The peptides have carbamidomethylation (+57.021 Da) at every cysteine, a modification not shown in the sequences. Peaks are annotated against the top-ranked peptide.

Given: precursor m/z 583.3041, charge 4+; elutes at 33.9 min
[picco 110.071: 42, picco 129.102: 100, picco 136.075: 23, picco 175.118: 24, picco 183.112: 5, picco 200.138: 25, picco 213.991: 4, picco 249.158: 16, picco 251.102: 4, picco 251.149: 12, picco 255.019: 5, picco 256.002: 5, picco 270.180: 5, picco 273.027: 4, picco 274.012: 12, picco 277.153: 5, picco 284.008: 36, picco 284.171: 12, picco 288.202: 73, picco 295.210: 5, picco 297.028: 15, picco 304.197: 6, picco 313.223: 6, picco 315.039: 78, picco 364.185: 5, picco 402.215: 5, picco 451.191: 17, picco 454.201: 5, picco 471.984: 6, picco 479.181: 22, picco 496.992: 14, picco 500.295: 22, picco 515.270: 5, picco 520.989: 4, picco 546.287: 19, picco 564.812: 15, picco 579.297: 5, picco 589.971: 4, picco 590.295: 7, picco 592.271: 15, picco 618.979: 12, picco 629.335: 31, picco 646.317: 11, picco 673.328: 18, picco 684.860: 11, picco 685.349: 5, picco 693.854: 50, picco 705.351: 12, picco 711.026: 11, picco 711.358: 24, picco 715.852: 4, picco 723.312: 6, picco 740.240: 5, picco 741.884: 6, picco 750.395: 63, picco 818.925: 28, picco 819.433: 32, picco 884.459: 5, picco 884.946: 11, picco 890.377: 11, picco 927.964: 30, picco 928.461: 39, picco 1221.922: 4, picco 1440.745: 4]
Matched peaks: y1 +R = 175.118, y8 2+ = 500.295, y9 2+ +E = 564.812, y10 2+ +E = 629.335, y11 2+ +E = 693.854, y12 2+ +L = 750.395, y13 2+ +H = 818.925, y13 3+ = 546.287, y14 3+ +M = 589.971, y15 2+ +S = 927.964, y15 3+ = 618.979, y16 3+ +Y = 673.328, y17 3+ +L = 711.026, b2 +AK = 200.138, b3 +L = 313.223, y11-NH3 2+ = 685.349, y12-NH3 2+ = 741.884, b2-NH3 = 183.112, b3-H2O = 295.210, internal-LY-CO = 249.158, internal-YS = 251.102, internal-HL = 251.149, internal-LY = 277.153, internal-LYS = 364.185, H immonium = 110.071, Y immonium = 136.075, y17 3+ isotope = 711.358, y13 2+ isotope = 819.433, y15 2+ isotope = 928.461
Best match: AKLYSMHLEEEINKRQNAR, very high
Elemental formula: C99H164N32O31S; Calculated mass: 2329.1961 Da; Precursor mass error: -3.8 ppm; Intensity explained: 52%; Protein match: Peptide chain release factor 1-like, mitochondrial (MTRF1L, Q9UGC7); Residues: 293-311; Species: Homo sapiens

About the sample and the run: Organism(s): Homo sapiens. Proteolysis: trypsin. The method of fragmentation was HCD.